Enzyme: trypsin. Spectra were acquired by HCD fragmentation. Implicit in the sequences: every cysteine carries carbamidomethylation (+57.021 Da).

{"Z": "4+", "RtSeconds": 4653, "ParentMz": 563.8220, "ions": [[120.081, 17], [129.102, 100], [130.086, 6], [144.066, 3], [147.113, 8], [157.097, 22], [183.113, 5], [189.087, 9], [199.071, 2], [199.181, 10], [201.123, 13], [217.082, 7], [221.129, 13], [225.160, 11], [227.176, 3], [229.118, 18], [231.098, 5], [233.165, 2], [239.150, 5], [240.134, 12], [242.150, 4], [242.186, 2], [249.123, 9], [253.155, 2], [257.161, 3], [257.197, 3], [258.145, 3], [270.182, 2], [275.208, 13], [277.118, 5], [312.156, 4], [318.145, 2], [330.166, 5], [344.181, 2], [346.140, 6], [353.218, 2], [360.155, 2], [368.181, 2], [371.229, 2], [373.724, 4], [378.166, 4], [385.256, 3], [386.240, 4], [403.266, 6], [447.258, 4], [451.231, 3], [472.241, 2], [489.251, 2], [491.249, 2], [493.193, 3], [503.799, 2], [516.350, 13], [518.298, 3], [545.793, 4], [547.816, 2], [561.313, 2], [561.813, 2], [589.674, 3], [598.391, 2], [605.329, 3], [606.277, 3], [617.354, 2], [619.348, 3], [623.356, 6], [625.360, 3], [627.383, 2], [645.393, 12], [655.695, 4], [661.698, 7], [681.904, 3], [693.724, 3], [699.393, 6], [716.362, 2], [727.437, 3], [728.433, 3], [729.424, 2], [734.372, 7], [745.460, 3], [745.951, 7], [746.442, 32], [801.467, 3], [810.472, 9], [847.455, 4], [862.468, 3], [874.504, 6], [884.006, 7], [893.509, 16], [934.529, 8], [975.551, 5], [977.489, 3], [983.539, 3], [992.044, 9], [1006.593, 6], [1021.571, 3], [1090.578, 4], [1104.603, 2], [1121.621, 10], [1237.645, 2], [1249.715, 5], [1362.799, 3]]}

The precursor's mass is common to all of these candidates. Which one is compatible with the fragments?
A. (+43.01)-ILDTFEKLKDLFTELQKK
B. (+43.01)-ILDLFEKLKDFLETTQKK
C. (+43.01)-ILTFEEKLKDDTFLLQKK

Option A. The matched b and y ions number 28 for A, 11 for B and 11 for C.

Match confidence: secure
Peak annotations: 120.081 (immonium F) | 129.102 (a1) | 130.086 (y1-NH3) | 147.113 (y1) | 157.097 (b1) | 189.087 (int(DT-CO)) | 199.071 (int(DT-H2O)) | 201.123 (int(LD-CO)) | 217.082 (int(DT)) | 221.129 (int(TF-CO)) | 229.118 (int(LD)) | 231.098 (int(TE)) | 240.134 (int(EK-H2O)) | 242.150 (int(LQ)) | 242.186 (a2) | 249.123 (int(TF)) | 257.161 (int(QK)) | 257.197 (y2-H2O) | 258.145 (int(EK)) | 270.182 (b2) | 275.208 (y2) | 277.118 (int(FE)) | 312.156 (int(LDT-H2O)) | 330.166 (int(LDT)) | 344.181 (int(TEL)) | 353.218 (int(EKL-H2O)) | 360.155 (int(TFE-H2O)) | 371.229 (int(EKL)) | 373.724 (y6^2) | 378.166 (int(TFE)) | 385.256 (y3-H2O) | 386.240 (y3-NH3) | 403.266 (y3) | 447.258 (y7^2) | 472.241 (int(TELQ)) | 491.249 (int(LFTE)) | 493.193 (int(DTFE)) | 503.799 (y8^2) | 516.350 (y4) | 518.298 (int(FEKL)) | 561.313 (y9^2) | 561.813 (y9^2+i) | 589.674 (y14^3) | 623.356 (y15^3) | 625.360 (y10^2) | 627.383 (y5-H2O) | 645.393 (y5) | 661.698 (y16^3) | 681.904 (y11^2) | 699.393 (y17^3) | 728.433 (y6-H2O) | 745.951 (y12^2) | 746.442 (y6) | 801.467 (y13-H2O^2) | 810.472 (y13^2) | 884.006 (y14^2) | 893.509 (y7) | 934.529 (y15^2) | 983.539 (y16-NH3^2) | 992.044 (y16^2) | 1006.593 (y8) | 1104.603 (y9-NH3) | 1121.621 (y9) | 1249.715 (y10) | 1362.799 (y11)